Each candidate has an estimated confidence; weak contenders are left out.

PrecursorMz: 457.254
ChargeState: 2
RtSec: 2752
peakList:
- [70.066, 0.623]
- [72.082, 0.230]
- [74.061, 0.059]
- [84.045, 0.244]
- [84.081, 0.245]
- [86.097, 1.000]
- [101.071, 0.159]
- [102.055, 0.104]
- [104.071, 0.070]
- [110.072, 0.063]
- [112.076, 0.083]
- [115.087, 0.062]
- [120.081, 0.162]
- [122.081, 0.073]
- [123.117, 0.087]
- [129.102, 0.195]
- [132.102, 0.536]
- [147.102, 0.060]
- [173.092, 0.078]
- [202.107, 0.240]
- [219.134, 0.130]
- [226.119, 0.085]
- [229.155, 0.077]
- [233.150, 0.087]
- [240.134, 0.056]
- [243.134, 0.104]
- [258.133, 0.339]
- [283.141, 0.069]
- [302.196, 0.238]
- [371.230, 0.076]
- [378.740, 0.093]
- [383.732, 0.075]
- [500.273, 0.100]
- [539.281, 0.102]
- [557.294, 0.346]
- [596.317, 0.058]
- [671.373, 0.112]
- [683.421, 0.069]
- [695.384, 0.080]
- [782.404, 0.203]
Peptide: KELEGPQI, probability 0.99
Modified residues: none
Matched intensity: 59%
Backbone bonds with an ion: 4 of 7
Precursor neutral mass: 912.493 Da
Annotation: 86.10 imm. L/I, 70.07 imm. P, 132.10 y1, 557.29 b5, 84.08 imm. K-NH3, 84.05 imm. E-H2O, 782.40 b7, 101.07 imm. Q, 102.06 imm. E, 243.13 y2-NH3, 539.28 b5-H2O, 500.27 b4, 226.12 PQ internal, 371.23 b3, 283.14 GPQ internal, 240.13 b2-H2O

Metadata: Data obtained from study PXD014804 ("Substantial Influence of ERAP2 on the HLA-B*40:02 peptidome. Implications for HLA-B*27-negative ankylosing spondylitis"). The sample is from Homo sapiens. Conditions of this sample: strain: HMy2.C1R transfected with HLA-B*40:02; material: B lymphoblastoid cells; extract: HLA class I-bound peptides (W6/32 immunoaffinity, acid elution). The spectra come from peptides that were not subjected to protease digestion. Acquisition details: instrument Q Exactive, fragmentation HCD.